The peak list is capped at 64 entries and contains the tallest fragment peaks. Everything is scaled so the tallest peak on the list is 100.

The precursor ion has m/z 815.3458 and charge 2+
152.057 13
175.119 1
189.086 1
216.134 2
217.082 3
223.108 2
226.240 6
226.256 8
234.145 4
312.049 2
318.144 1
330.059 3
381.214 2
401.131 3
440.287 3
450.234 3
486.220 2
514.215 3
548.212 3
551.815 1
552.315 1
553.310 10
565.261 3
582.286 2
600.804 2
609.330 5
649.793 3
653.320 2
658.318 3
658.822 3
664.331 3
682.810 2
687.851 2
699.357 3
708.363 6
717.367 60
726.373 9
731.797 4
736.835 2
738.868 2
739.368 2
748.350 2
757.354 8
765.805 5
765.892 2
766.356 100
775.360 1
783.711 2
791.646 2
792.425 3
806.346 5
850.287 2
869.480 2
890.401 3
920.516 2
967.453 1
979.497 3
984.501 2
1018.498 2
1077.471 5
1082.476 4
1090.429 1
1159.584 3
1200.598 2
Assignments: 234.145 (y2) | 381.214 (y3) | 548.212 (y4) | 890.401 (y7) | 1018.498 (y8) | 649.793 (y10 2+) | 217.082 (b2) | 967.453 (b8) | 1082.476 (b9) | 216.134 (y2-H2O) | 450.234 (y4-H3PO4) | 565.261 (y5-H3PO4) | 664.331 (y6-H3PO4) | 792.425 (y7-H3PO4) | 920.516 (y8-H3PO4) | 1200.598 (y10-H3PO4) | 600.804 (y10-H3PO4 2+) | 658.318 (y11-H3PO4 2+) | 401.131 (b4-H3PO4) | 514.215 (b5-H3PO4) | 869.480 (b8-H3PO4) | 984.501 (b9-H3PO4) | 189.086 (a2) | 766.356 (parent-H3PO4 2+) | 806.346 (parent-H2O 2+) | 658.822 (y11-H3PO4 2+ isotope)
Candidate sequences:
* SEDS[Phospho]LKKVDS[Phospho]FSK - 0.98
PTMs: phosphorylation on S4 and phosphorylation on S10; Calculated monoisotopic mass: 1628.6736 Da; Precursor mass error: +2.1 ppm; Share of listed intensity explained: 47%; Bond coverage: 8 of 12; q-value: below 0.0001; Observed mass: 1628.677 Da; Order taken from the database: S1-E2, S4-L5, K7-V8, S12-K13

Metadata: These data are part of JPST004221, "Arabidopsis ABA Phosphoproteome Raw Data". The sample derives from Arabidopsis thaliana. Sample details: strain: Col-0; genotype: wild type; material: shoot; treatment: abscisic acid (ABA); dose: 50 µM; time: 90 min; extract: phosphopeptide enrichment (HAMMOC). Proteins were digested with trypsin. Setup: Q Exactive, HCD.